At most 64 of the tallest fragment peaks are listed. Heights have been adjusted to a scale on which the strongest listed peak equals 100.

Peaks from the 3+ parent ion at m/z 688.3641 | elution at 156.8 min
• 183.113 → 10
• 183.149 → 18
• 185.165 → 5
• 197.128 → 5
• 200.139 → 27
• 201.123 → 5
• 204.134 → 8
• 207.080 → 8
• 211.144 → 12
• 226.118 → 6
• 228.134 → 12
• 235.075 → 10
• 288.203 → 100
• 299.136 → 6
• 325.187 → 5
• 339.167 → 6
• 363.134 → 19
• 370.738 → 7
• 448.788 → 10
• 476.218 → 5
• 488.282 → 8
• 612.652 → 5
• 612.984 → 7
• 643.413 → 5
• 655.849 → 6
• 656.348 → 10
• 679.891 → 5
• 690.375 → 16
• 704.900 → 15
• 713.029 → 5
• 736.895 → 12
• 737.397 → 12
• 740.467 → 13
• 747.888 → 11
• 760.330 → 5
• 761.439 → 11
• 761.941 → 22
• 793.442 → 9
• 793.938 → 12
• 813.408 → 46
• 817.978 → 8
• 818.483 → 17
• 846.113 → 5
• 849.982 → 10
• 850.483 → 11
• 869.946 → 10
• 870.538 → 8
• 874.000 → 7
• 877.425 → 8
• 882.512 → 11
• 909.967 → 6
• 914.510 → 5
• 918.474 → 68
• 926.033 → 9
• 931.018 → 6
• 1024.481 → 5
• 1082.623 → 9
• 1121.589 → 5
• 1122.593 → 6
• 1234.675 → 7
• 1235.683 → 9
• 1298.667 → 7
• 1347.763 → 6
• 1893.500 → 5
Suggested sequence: NIPIMDAIHGLREDAIER
Estimated confidence: strong, 90%
PTMs: none | Calculated mass: 2062.0630 Da | Precursor error: +3.6 ppm | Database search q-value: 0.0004 | Protein's organism: Chlorobaculum tepidum | Measured neutral mass: 2062.070 Da | Residues whose order the peaks leave open: N1-I2, A7-D14, A15-R18
Assigned peaks: 488.282 y4 | 690.375 y12^2 | 747.888 y13^2 +D | 813.408 y14^2 +M | 869.946 y15^2 +I | 918.474 y16^2 +P | 612.652 y16^3 | 228.134 b2 +NI | 325.187 b3 +P | 909.967 y16-17^2 | 200.139 a2 | 612.984 y16^3+i
Apparently also in the isolation window: M(+15.99)SQLLSM(+15.99)RPDLQILDIR [z=3] - 235.075 b2 | 288.203 y2 | 363.134 b3 | 476.218 b4 | 870.538 y7 | 1082.623 y9

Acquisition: Origin (species): Chlorobaculum tepidum TLS. Conditions of this sample: material: whole cell lysate; time: 40 hours post incubation. Cleaved with trypsin. Frag. method: HCD.